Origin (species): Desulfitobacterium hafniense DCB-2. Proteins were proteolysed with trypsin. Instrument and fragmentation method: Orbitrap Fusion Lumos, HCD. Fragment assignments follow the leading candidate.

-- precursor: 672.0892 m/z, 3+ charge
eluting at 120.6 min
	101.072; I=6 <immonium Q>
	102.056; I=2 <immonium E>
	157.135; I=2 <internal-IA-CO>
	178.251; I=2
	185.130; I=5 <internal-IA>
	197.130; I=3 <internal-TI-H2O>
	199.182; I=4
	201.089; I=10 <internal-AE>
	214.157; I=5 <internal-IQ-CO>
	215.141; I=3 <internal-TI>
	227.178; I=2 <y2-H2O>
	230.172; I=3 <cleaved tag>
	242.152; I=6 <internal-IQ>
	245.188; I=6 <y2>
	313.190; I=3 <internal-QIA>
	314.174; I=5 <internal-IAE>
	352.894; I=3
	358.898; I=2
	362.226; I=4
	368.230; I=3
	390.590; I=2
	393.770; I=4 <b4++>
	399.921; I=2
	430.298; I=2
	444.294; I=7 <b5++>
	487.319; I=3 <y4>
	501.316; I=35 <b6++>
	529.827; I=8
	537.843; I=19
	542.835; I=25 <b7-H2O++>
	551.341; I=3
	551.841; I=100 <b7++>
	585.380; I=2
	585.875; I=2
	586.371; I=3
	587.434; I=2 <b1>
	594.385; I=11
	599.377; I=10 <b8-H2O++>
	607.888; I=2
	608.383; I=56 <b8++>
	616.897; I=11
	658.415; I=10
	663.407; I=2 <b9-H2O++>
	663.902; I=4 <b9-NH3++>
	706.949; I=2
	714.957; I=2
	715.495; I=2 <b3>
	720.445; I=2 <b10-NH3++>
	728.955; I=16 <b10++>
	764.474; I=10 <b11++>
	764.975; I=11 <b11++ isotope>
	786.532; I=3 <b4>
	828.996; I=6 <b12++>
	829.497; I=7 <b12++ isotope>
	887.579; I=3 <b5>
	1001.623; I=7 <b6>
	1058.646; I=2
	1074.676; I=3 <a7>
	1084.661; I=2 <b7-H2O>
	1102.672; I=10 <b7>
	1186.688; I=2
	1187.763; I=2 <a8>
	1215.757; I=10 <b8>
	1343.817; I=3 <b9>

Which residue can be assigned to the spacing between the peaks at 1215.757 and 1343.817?
The gap is 128.060, which matches glutamine (Q), residue mass 128.059.

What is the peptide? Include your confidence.
(tmt)-K(tmt)GAATNTIQIAELLL
ID confidence: secure, 99%

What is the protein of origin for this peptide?
Aspartate-semialdehyde dehydrogenase (asd, B8FQZ0), residues 315 to 329.